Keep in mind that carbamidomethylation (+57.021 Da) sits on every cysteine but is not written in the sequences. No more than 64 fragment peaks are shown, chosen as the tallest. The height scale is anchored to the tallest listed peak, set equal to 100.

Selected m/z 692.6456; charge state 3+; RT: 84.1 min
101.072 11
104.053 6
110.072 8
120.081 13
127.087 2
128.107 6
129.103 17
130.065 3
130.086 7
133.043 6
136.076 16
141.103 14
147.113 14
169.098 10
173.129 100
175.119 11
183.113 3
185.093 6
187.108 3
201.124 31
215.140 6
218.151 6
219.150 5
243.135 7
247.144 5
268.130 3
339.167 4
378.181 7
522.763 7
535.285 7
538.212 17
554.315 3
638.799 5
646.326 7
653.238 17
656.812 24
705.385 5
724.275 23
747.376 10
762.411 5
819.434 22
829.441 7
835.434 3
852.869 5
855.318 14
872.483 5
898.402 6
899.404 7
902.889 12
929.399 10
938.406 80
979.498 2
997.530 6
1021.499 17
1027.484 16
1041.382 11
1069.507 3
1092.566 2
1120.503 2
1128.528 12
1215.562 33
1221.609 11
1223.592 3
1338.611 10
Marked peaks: 147.113 y1 +K; 218.151 y2 +A; 378.181 y3 +C; 538.212 y4 +C; 653.238 y5 +D; 724.275 y6 +A; 855.318 y7 +M; 1041.382 y9 +GE; 902.889 y15++; 938.406 y16++ +A; 201.124 b2 +TV; 872.483 b8; 1092.566 b10 +YG; 1221.609 b11 +E; 129.103 y1-H2O; 130.086 y1-NH3; 929.399 y16-H2O++; 183.113 b2-H2O; 173.129 a2; 215.140 TL internal; 104.053 imm M; 133.043 imm C(cam); 136.076 imm Y
Top candidate: TVATLRETYGEMADCCAK
How sure: high
Other candidates: -
PTMs: only the fixed ones | Elemental formula: C84H138N24O31S3 | Monoisotopic mass: 2074.9122 Da | Share of listed intensity explained: 56% | Backbone bonds with an ion: 12 of 17 | Source protein: Albumin (ALB, P02768) | Position in protein: 100-117 | Observed mass: 2074.915 Da

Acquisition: The sample was prepared from Homo sapiens. Sample details: material: stimulated saliva; extract: LysC and trypsin digest; method: nano-LC C18 reversed phase, Q Exactive HF, top12 DDA HCD. Peptides were fragmented with HCD.